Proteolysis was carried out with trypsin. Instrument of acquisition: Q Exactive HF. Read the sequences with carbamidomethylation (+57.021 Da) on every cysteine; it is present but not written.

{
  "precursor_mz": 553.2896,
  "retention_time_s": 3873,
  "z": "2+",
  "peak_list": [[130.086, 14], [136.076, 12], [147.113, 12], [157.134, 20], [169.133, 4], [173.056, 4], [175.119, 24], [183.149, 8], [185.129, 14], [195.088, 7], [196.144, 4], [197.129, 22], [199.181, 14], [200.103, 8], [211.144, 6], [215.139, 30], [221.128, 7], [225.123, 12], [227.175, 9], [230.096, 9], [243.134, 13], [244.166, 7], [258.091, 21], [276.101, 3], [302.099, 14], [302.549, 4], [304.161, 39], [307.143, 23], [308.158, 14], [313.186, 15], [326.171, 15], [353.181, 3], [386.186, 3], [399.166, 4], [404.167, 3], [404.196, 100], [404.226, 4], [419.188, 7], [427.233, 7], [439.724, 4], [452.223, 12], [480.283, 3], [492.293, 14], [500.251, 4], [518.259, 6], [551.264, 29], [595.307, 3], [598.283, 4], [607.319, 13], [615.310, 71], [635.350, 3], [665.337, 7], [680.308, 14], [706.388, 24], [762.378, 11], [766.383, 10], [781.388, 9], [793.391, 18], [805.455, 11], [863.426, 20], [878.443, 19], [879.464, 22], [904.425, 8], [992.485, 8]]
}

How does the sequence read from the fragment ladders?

Neutral mass 1104.565 Da (precursor m/z 553.2896, 2+).

y series, C-terminal end first, starting from the mass of water plus a proton (19.018):
y1 147.113: +128.095 = K
y2 307.143: +160.030 = C(+57.02)
y3 404.196: +97.053 = P
y4 551.264: +147.068 = F
y5 680.308: +129.044 = E
y6 793.391: +113.083 = L/I
y8 992.485: +199.094 = maybe A + Q; order not shown
From: last y ion; to: whole peptide (MH+); difference: 113.09 = L/I

With a proton (1.007) as the starting point, the b ladder from the N-terminus reads:
b2 185.129: +184.122 = maybe A + L/I; order not shown
b3 313.186: +128.057 = Q

The complement of y 992.485 lies 71.03 from b 185.129: A

matched_peptide = LAQLEFPCK; calculated_mass = 1104.564 Da. These steps cannot tell L from I.

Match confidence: confident
Fragment ions: 404.196 y_3+; 551.264 y_4+; 307.143 y_2+; 157.134 a_2+; 793.391 y_6+; 313.186 b_3+; 680.308 y_5+; 185.129 b_2+; 130.086 y_1-NH3+; 452.223 y_7-H2O++; 147.113 y_1+; 992.485 y_8+; 904.425 y_7-NH3+; 518.259 int QLEF; 386.186 y_3-H2O+